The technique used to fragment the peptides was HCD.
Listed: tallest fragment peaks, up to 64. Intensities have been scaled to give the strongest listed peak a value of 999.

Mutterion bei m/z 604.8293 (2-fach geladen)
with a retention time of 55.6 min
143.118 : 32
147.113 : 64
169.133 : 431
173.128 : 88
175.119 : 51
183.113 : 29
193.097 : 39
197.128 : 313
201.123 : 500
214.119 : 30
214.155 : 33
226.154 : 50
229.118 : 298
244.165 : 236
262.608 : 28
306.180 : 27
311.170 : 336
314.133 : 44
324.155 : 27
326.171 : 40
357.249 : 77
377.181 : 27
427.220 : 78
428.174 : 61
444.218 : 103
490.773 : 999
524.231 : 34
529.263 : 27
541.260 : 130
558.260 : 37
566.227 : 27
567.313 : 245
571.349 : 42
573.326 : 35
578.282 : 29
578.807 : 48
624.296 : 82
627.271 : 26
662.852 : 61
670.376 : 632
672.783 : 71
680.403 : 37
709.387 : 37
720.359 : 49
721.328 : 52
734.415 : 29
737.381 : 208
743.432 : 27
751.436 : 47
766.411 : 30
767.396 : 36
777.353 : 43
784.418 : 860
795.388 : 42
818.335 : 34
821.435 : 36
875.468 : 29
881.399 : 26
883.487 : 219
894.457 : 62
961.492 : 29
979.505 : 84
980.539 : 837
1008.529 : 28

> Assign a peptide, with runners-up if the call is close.
1. VEPVNPSELPK - 99%

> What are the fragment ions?
y_1 at 147.113, internal-PV-CO at 169.133, internal-PV at 197.128, a_2 at 201.123, internal-VN at 214.119, y_2-H2O at 226.154, b_2 at 229.118, y_2 at 244.165, internal-PVN at 311.170, internal-PSE at 314.133, b_3 at 326.171, y_3 at 357.249, internal-PSEL at 427.220, internal-NPSE at 428.174, y_9^2 at 490.773, y_5 at 573.326, internal-PVNPSE at 624.296, y_6 at 670.376, y_7-H2O at 766.411, y_7-NH3 at 767.396, y_7 at 784.418, y_8 at 883.487, y_9 at 980.539

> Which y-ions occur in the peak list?
y1, y2, y3, y5, y6, y7, y8 and y9.

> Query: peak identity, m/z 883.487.
m/z 883.487 is labelled y_8, which refers to the last 8 residues (VNPSELPK), charge 1+.